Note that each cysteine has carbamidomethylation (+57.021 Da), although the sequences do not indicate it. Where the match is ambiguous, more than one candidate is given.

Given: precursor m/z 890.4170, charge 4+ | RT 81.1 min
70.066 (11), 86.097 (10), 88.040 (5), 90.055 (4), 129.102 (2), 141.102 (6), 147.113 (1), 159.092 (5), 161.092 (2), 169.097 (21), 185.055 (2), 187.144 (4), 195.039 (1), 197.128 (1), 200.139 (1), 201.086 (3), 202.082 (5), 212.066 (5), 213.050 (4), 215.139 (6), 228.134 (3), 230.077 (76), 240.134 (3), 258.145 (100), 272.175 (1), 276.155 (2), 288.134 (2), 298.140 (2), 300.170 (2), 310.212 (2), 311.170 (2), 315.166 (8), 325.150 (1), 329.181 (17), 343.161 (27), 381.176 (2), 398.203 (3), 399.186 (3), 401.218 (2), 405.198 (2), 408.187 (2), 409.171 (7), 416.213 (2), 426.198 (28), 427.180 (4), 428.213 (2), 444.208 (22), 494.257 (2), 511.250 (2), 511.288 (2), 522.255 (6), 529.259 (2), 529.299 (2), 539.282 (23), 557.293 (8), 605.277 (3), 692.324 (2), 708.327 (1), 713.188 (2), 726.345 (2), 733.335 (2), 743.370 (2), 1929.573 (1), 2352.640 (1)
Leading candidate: DNLTLWTSDMNEPEKEEKPEETKQEEVAPAA (probable)
Modifications: none
Formula: C151H236N38O59S
Calculated mass: 3557.6356 Da
Precursor mass error: +0.9 ppm
Matched intensity: 88%
Bonds covered: 9 of 30
Neutral mass: 3557.639 Da
Peak assignments: Imm-P at 70.066, Imm-L/I at 86.097, a1 at 88.040, y1 at 90.055, internal-AP-CO at 141.102, Imm-W at 159.092, y2 at 161.092, internal-AP at 169.097, internal-LT-CO at 187.144, internal-LT-H2O at 197.128, internal-NL-CO at 200.139, a2 at 202.082, b2-H2O at 212.066, b2-NH3 at 213.050, internal-LT at 215.139, internal-NL at 228.134, b2 at 230.077, y3-H2O at 240.134, y3 at 258.145, internal-LW-CO at 272.175, internal-WT at 288.134, internal-LW at 300.170, y4-H2O at 311.170, a3 at 315.166, b3-H2O at 325.150, y4 at 329.181, b3 at 343.161, internal-TLW at 401.218, a4 at 416.213, b4-H2O at 426.198, b4-NH3 at 427.180, b4 at 444.208, a5 at 529.299, b5-H2O at 539.282, b5 at 557.293, b6-NH3 at 726.345, b6 at 743.370

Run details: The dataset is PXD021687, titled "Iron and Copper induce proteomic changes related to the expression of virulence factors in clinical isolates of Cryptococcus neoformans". The sample comes from Cryptococcus neoformans VNI. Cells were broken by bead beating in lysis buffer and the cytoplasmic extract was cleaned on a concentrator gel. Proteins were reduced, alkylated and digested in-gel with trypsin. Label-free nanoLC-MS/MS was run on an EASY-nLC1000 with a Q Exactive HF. Digestion protease: trypsin. Data were collected on Q Exactive HF.